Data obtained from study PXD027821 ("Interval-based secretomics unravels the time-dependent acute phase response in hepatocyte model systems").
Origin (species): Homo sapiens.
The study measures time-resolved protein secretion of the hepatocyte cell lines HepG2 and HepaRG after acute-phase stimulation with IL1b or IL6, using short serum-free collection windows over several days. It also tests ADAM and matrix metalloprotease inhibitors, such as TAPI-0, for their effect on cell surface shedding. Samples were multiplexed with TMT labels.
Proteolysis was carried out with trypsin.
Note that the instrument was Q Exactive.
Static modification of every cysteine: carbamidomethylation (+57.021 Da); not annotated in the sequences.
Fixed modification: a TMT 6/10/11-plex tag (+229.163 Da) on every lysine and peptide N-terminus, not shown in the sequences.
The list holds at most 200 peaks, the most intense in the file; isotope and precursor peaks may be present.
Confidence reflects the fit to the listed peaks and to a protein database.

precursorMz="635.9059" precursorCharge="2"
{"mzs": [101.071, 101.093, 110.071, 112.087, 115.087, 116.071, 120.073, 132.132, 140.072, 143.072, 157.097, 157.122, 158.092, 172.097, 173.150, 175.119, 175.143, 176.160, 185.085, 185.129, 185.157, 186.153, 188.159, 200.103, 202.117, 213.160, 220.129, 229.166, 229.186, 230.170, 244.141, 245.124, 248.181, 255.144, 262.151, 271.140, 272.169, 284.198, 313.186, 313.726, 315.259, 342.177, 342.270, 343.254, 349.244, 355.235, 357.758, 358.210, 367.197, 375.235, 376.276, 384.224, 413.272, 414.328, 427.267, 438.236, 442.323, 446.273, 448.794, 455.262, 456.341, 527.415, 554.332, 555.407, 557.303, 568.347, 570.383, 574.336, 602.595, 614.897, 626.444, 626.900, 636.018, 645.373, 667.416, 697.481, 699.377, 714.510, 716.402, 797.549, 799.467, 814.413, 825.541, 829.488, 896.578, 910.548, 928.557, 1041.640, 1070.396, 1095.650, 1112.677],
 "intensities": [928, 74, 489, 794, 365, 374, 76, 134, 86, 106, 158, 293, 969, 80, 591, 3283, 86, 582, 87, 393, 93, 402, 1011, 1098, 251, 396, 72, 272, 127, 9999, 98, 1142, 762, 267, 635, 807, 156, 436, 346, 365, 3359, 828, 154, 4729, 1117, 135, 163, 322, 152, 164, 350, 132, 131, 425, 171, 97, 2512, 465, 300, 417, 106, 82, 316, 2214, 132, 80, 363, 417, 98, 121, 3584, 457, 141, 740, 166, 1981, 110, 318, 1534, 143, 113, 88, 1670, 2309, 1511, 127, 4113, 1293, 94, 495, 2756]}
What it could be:
- IVLAAQAISR (confidence 99%)
Precursor error: +0.1 ppm | Cleavages seen: 9 of 9 | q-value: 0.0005 | Protein match: Translation initiation factor eIF2B subunit delta (EIF2B4, Q9UI10) | Protein's organism: Homo sapiens | Neutral mass: 1269.797 Da
Identified fragments:
Imm-Q	101.071
Imm-R-NH3	112.087
y1-NH3	158.092
y1	175.119
internal LA	185.129
internal AQ	200.103
internal VL	213.160
cleaved tag	230.170
y2-H2O	244.141
y2-NH3	245.124
y2	262.151
internal AAQ	271.140
internal VLA	284.198
internal QAI	313.186
a1	315.259
internal AAQA	342.177
b1	343.254
internal VLAA	355.235
y3-NH3	358.210
y3	375.235
internal LAAQ	384.224
a2	414.328
b2	442.323
y4	446.273
a3	527.415
b3	555.407
y5-NH3	557.303
y5	574.336
b4	626.444
precursor-H2O++	626.900
y6	645.373
b5	697.481
y7-NH3	699.377
y7	716.402
a6	797.549
b6	825.541
y8	829.488
b7	896.578
y9-H2O	910.548
y9	928.557